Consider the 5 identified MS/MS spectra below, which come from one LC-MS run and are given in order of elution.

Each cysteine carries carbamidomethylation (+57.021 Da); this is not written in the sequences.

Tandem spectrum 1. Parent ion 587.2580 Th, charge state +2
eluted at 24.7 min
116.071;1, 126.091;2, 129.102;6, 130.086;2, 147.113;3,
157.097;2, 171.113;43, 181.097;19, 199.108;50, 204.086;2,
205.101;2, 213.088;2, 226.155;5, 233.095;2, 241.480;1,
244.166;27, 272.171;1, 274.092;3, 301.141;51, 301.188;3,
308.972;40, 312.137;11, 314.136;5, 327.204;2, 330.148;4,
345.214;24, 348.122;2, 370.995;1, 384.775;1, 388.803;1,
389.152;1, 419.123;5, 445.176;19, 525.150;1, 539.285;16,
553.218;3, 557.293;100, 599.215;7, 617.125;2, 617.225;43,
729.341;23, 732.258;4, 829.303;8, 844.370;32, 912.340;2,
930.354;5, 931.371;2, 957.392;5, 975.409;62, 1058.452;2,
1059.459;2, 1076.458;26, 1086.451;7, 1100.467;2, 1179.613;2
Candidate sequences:
* PTMDGDPDTPK (99%)
Molecular formula: C48H76N12O20S; Monoisotopic mass: 1172.5020 Da; Mass error: -0.4 ppm; Matched intensity: 81%
Assignments:
ion	m/z
y1-H2O	129.10
y1-NH3	130.09
y1	147.11
a2	171.11
b2-H2O	181.10
b2	199.11
internal-TM-CO	205.10
internal-DP	213.09
y2-H2O	226.16
internal-TM	233.10
y2	244.17
b3-H2O	312.14
internal-PDT	314.14
y3-H2O	327.20
b3	330.15
y3	345.21
internal-TMD	348.12
internal-MDGD	419.12
b4	445.18
y5-H2O	539.29
y5	557.29
b6-H2O	599.22
b6	617.23
y7	729.34
b8	829.30
y8	844.37
b9-H2O	912.34
b9	930.35
y9-H2O	957.39
y9	975.41
y10-H2O	1058.45
y10-H2O 13C	1059.46
y10	1076.46

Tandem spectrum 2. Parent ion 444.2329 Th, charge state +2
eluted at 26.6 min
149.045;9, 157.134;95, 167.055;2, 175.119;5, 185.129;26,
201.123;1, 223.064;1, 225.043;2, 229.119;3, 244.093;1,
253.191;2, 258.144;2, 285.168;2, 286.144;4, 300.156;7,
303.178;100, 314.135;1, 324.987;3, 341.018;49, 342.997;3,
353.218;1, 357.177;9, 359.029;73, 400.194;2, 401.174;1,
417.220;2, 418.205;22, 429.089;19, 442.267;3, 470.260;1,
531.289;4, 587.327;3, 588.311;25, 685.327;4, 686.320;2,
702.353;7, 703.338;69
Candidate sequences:
* AIDGIN[+0.9840]QR (99%)
Molecular formula: C36H62N12O14; Monoisotopic mass: 886.4508 Da; Mass error: +0.5 ppm; Matched intensity: 68%
Assignments:
ion	m/z
a2	157.13
y1	175.12
b2	185.13
internal-ID-CO	201.12
internal-ID	229.12
internal-N[+0.9840]Q	244.09
y2-H2O	285.17
y5-NH3++	286.14
b3	300.16
y2	303.18
b4	357.18
y3-H2O	400.19
y3-NH3	401.17
y3	418.21
a5	442.27
b5	470.26
y4	531.29
y5	588.31
y6-H2O	685.33
y6	703.34

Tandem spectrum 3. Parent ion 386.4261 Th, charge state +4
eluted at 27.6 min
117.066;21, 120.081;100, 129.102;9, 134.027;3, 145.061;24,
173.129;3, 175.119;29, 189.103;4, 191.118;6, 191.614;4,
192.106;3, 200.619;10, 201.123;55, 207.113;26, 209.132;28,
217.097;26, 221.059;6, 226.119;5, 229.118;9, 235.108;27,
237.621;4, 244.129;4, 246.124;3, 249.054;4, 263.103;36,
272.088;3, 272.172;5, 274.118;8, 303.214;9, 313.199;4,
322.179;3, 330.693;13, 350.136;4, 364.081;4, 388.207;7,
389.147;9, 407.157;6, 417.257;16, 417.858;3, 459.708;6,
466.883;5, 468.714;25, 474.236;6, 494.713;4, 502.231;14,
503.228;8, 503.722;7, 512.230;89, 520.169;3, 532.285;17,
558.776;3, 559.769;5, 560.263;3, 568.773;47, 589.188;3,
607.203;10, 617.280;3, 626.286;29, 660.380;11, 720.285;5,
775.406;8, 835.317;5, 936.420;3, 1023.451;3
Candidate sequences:
* GSFDISCDKDN[+0.9840]KR (90%)
* GSFDISCDKDNKR selected as M+1 (10%)
Molecular formula: C62H99N19O25S; Monoisotopic mass: 1541.6780 Da; Mass error: -1.8 ppm; Matched intensity: 75%
Assignments under the best match:
ion	m/z
a2	117.07
imm F	120.08
b2	145.06
internal-IS-CO	173.13
y1	175.12
internal-IS	201.12
internal-SF-CO	207.11
internal-SF-H2O	217.10
internal-DI	229.12
internal-SF	235.11
internal-DK	244.13
internal-FD	263.10
b3-H2O	274.12
y2	303.21
y5-H2O++	322.18
internal-SFD	350.14
b4-H2O	389.15
b4	407.16
y10+++	417.86
y7-H2O++	459.71
y11+++	466.88
y7++	468.71
b5-H2O	502.23
y8-H2O++	503.23
y8-NH3++	503.72
y8++	512.23
y9-H2O++	559.77
y9-NH3++	560.26
y9++	568.77
y10-H2O++	617.28
y10++	626.29
y7	936.42
y8	1023.45

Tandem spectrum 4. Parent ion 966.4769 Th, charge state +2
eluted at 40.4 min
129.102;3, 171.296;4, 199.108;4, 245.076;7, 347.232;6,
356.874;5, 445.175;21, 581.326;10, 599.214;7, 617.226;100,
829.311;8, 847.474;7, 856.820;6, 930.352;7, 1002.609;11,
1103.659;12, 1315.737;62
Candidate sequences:
* PTMDGDPDTPKPVSFTVK (90%)
Molecular formula: C85H134N20O29S; Monoisotopic mass: 1930.9346 Da; Mass error: +2.4 ppm; Matched intensity: 90%
Assignments:
ion	m/z
y1-H2O	129.10
b2	199.11
y3	347.23
b4	445.18
y5	581.33
b6-H2O	599.21
b6	617.23
b8	829.31
b9	930.35
y9	1002.61
y10	1103.66
y12	1315.74

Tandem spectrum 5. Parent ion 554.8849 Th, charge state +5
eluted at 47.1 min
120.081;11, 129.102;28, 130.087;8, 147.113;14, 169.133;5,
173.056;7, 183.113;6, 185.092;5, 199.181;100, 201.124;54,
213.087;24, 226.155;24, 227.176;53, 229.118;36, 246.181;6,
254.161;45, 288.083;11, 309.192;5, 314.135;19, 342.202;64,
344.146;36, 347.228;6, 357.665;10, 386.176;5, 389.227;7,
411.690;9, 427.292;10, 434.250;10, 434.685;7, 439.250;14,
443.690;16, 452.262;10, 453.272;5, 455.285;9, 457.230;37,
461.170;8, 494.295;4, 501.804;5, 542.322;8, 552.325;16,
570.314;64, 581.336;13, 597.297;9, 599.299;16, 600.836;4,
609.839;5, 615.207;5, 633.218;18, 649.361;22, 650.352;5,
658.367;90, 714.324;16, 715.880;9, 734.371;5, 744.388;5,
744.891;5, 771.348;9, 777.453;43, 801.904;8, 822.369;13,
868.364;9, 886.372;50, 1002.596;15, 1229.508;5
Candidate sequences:
* LLDLDPRPTM[+15.9949]DGDPDTPKPVSFTVK (99%)
Molecular formula: C122H196N30O41S; Monoisotopic mass: 2769.3895 Da; Mass error: -0.5 ppm; Matched intensity: 86%
Assignments:
ion	m/z
imm F	120.08
y1-H2O	129.10
y1-NH3	130.09
y1	147.11
internal-DG	173.06
internal-TV-H2O	183.11
internal-DP-CO	185.09
a2	199.18
internal-TV	201.12
internal-DP	213.09
internal-PK	226.16
b2	227.18
internal-LD	229.12
y2	246.18
internal-PR	254.16
internal-DGD	288.08
internal-PDT	314.14
b3	342.20
internal-DLD	344.15
y3	347.23
y7++	389.23
a4	427.29
y12+++	439.25
internal-PRPT	452.26
y8++	453.27
b4	455.29
internal-LDLD	457.23
internal-PTM[+15.9949]D	461.17
y4	494.30
y9++	501.80
a5	542.32
y10++	552.33
b5	570.31
y5	581.34
internal-PRPTM[+15.9949]	599.30
y11-H2O++	600.84
y11++	609.84
internal-PTM[+15.9949]DGD	633.22
b6-H2O	649.36
y12++	658.37
internal-PRPTM[+15.9949]D	714.32
y13++	715.88
y20+++	734.37
y14++	744.39
y14++ 13C	744.89
y7	777.45
y15++	801.90
y9	1002.60

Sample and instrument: Sample origin: Homo sapiens. The proteins had been digested by trypsin. Fragment ions were generated by HCD.